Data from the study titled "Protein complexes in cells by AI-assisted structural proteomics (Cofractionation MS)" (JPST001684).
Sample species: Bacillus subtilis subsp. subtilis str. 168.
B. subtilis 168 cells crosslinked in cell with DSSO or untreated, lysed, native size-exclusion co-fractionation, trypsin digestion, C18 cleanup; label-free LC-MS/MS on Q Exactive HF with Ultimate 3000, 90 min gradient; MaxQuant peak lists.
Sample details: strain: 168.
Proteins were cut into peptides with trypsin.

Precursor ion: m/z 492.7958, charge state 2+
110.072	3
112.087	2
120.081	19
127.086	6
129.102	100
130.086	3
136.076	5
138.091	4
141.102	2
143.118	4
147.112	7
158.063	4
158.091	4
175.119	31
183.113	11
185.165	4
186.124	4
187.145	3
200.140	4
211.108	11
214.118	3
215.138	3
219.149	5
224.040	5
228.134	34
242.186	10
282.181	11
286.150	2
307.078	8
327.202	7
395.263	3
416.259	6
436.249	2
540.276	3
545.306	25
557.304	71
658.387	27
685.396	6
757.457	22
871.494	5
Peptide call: unidentified
Precursor neutral mass: 983.577 Da